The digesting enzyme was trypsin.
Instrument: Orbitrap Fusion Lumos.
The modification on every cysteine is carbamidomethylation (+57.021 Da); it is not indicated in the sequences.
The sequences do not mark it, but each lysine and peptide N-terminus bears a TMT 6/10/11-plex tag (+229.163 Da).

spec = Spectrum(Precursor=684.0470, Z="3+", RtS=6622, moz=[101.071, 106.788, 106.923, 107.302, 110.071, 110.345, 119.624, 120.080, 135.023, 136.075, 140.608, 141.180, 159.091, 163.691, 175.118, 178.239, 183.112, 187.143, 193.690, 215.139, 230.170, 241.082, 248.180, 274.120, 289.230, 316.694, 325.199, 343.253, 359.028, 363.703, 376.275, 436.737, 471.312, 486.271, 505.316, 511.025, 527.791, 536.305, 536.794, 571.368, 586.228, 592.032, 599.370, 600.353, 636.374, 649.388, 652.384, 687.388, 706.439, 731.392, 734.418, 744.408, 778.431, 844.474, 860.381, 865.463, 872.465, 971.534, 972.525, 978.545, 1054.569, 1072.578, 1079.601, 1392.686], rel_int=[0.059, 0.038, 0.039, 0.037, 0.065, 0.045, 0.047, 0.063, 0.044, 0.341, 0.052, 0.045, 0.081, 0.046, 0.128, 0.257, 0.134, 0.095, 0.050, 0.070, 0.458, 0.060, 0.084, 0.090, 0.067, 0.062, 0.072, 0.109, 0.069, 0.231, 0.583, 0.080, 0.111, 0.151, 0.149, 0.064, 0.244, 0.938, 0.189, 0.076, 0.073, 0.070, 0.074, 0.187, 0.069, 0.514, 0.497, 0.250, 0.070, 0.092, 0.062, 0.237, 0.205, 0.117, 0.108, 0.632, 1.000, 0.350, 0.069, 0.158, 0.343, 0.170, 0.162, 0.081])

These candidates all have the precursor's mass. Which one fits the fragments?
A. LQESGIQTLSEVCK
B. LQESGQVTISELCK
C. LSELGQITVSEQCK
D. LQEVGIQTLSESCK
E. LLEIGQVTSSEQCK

LQESGQVTISELCK, listed as B. The counts of b and y ions that match are 7 for A, 16 for B, 3 for C, 5 for D and 3 for E.

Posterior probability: 99%
Identified fragments:
101.071: immonium Q
187.143: internal TI-CO
215.139: internal TI
230.170: cleaved tag
274.120: internal LC
325.199: y(3)++
343.253: b(1)
376.275: y(1)
471.312: b(2)
536.305: y(2)
600.353: b(3)
649.388: y(3)
687.388: b(4)
744.408: b(5)
778.431: y(4)
844.474: a(6)
865.463: y(5)
872.465: b(6)
971.534: b(7)
978.545: y(6)
1054.569: b(8)-H2O
1072.578: b(8)
1079.601: y(7)